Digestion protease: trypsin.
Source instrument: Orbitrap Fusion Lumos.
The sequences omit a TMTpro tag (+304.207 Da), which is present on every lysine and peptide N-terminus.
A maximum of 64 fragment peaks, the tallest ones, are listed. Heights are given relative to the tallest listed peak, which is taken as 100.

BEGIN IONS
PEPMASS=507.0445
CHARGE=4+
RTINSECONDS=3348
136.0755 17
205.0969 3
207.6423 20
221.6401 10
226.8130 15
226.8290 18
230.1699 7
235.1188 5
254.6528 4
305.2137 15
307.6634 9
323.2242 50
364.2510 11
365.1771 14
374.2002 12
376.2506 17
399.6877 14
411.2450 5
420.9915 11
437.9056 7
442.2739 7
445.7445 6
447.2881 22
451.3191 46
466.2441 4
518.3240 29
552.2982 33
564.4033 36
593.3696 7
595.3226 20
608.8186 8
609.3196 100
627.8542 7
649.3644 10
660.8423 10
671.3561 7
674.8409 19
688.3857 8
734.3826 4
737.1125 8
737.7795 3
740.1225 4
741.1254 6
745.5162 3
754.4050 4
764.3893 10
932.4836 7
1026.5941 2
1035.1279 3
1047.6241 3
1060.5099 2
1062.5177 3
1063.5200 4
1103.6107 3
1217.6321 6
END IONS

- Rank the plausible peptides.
  HRYEVNNMLLK 0.99

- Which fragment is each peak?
  136.08	Imm-Y
221.64	b1++
305.21	whole tag
442.27	b1+
445.74	b4++
451.32	y1+
552.30	b6++
564.40	y2+
609.32	b7++
674.84	b8++
1217.63	b7+